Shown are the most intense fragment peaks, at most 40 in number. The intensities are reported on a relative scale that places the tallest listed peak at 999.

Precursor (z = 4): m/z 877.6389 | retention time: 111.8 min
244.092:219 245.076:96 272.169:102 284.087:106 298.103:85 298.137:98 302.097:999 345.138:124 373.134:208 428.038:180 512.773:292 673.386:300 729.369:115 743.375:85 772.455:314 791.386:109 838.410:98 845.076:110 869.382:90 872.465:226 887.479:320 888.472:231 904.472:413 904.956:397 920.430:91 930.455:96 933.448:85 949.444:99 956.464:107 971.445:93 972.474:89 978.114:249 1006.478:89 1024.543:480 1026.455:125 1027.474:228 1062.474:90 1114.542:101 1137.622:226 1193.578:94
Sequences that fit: {"GEDAGM[Oxidation]SSEDDGLPRS[Phospho]PPEM[Oxidation]SLLHDVGPGTTIK": "75%", "GEDAGM[Oxidation]SSEDDGLPRSPPEM[Oxidation]S[Phospho]LLHDVGPGTTIK": "5%", "something else": "20%"}
Peak annotations, assuming the first: {"y7": 673.386, "y8 +V": 772.455, "y9 +D": 887.479, "y10 +H": 1024.543, "y10++": 512.773, "y11 +L": 1137.622, "y17++": 904.472, "y20++ +PRS[Phospho]": 1114.542, "y23+++ +DGL": 838.410, "b3 +GED": 302.097, "b4 +A": 373.134, "y17-CH4SO++": 872.465, "b3-H2O": 284.087, "a4": 345.138, "internal DAG": 244.092, "internal ED": 245.076}

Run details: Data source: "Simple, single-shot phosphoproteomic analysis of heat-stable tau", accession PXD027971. Species listed for the study: Macaca mulatta and Rattus norvegicus. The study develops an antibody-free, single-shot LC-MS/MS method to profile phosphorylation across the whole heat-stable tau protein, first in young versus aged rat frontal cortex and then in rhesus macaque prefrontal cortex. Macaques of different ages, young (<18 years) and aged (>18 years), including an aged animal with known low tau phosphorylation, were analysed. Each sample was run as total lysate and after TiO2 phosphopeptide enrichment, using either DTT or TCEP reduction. Conditions of this sample: material: dorsolateral prefrontal cortex; time: 7 years of age; age group: young; extract: heat-stable fraction, TiO2 phosphopeptide enrichment. Digestion enzyme: trypsin. For these measurements the instrument was Q Exactive.